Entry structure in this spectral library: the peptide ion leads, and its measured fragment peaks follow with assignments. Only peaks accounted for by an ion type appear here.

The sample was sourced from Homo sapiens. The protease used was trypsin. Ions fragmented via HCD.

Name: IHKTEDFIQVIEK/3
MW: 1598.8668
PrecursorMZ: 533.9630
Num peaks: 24
110.071 144 imm H
120.081 359 imm F
129.102 279 y1-H2O
130.086 157 y1-NH3
147.112 297 y1
251.150 374 b2
258.145 308 y2-H2O
276.155 420 y2
362.684 150 b6^2
389.239 342 y3
436.218 305 b7^2
488.308 572 y4
492.759 131 b8^2
496.269 194 y12^3
598.356 329 y5-H2O
599.340 680 y5-NH3
616.365 999 y5
675.370 235 y11^2
706.357 147 b6-H2O
724.357 185 b6
729.449 438 y6
743.898 272 y12^2
871.429 589 b7
876.515 144 y7
Assignment confidence: firm

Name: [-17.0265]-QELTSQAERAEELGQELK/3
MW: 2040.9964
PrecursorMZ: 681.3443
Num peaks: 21
101.072 136 imm Q
102.056 198 imm E
129.103 540 y1-H2O
130.087 259 y1-NH3
147.113 541 y1
187.145 189 int. LT-CO
197.130 186 int. LT-H2O
215.140 250 int. LT
241.082 157 b2
260.198 309 y2
326.172 152 a3
354.167 272 b3
437.204 182 b4-H2O
455.216 473 b4
574.323 335 y5
651.344 198 y11^2
686.860 576 y12^2
750.890 339 y13^2
794.406 999 y14^2
816.452 138 y7
844.930 510 y15^2
Assignment confidence: firm

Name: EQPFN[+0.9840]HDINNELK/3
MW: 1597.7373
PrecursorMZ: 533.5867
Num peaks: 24
129.102 156 y1-H2O
130.086 135 y1-NH3
147.113 219 y1
217.133 343 int. PF-CO
240.097 542 b2-H2O
241.081 192 b2-NH3
245.128 115 int. PF
258.108 155 b2
260.196 306 y2
360.153 89 int. PFN[+0.9840]
447.886 477 y11^3
491.750 167 y8^2
540.258 146 y9-H2O^2
549.264 295 y9^2
612.242 83 int. PFN[+0.9840]HD
613.792 133 y10-H2O^2
617.323 219 y5
622.799 352 y10^2
662.320 220 y11-H2O^2
671.325 999 y11^2
730.407 142 y6
845.433 264 y7
982.492 141 y8
1097.520 264 y9
Assignment confidence: firm

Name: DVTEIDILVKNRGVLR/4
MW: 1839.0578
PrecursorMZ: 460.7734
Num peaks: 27
175.120 52 y1
187.109 999 a2
201.124 34 int. VT
203.104 332 int. TE-CO
213.088 30 int. TE-H2O
215.103 157 b2
229.119 33 int. ID
231.099 372 int. TE
357.723 26 y6^2
389.931 50 y10^3
421.770 108 y7^2
428.272 26 y11^3
456.271 31 precursor-H2O^4
456.520 40 precursor-NH3^4
465.967 135 y12^3
471.306 248 y8^2
508.982 37 y13^3
527.848 388 y9^2
542.664 207 y14^3
584.391 364 y10^2
633.392 62 y11-NH3^2
641.904 736 y11^2
689.938 45 y12-NH3^2
698.446 905 y12^2
753.962 30 y13-H2O^2
762.969 134 y13^2
825.512 26 y7-NH3
Assignment confidence: firm

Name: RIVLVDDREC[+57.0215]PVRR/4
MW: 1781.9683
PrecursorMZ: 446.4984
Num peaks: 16
102.056 119 imm E
112.088 109 imm R-NH3
133.044 80 imm C(cam)
175.119 386 y1
324.843 249 y7^3
344.190 68 y5^2
363.186 999 y8^3
369.261 153 b3
408.713 81 y6^2
454.350 73 a4
482.345 142 b4
510.312 69 y4-NH3
535.763 108 y8-NH3^2
593.277 65 y9-NH3^2
593.773 72 y9-NH3^2 isotope
696.439 288 b6
Assignment confidence: firm